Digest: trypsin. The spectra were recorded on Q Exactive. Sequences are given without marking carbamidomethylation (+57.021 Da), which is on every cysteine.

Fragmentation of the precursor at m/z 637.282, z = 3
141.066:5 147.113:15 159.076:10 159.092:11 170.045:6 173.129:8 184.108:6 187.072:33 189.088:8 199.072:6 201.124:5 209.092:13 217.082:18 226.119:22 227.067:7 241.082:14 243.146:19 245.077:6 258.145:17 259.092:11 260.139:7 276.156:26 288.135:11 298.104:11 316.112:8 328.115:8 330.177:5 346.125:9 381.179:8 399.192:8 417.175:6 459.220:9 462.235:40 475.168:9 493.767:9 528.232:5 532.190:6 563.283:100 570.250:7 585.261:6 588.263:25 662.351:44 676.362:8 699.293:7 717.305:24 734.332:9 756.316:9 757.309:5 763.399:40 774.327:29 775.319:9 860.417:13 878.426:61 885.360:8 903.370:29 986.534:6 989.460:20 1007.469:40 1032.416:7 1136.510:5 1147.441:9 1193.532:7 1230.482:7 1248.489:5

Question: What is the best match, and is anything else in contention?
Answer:
1. NKSEEEGEEDTVTWEK (99%)

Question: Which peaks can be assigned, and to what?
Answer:
mz,ion
563.283,y4
878.426,y7
662.351,y5
763.399,y6
1007.469,y8
462.235,y3
187.072,internal EG
774.327,b7
903.370,b8
276.156,y2
588.263,b5
717.305,b6
226.119,b2-NH3
989.460,y8-H2O
243.146,b2
217.082,internal SE
258.145,y2-H2O
147.113,y1
241.082,internal EE-H2O
860.417,y7-H2O
159.092,immonium W
288.135,internal TW
259.092,internal EE
298.104,internal EEG-H2O
159.076,internal EG-CO
459.220,b4
1147.441,b10
756.316,b7-H2O
775.319,b7 isotope
475.168,internal SEEE
346.125,internal SEE
316.112,internal EEG
885.360,b8-H2O
328.115,internal SEE-H2O
189.088,internal SE-CO
173.129,internal TV-CO
699.293,b6-H2O
1230.482,b11-H2O
227.067,internal ED-H2O
260.139,internal TW-CO
1193.532,y10
1032.416,b9
570.250,b5-H2O
417.175,internal TWE
199.072,internal SE-H2O
245.077,internal ED
1136.510,y9
201.124,internal TV
330.177,b3
1248.489,b11
757.309,b7-H2O isotope

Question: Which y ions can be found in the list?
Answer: y1, y2, y3, y4, y5, y6, y7, y8, y9 and y10.

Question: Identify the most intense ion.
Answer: The ion at m/z 563.283 is y4, corresponding to the last 4 residues (TWEK), charge 1+.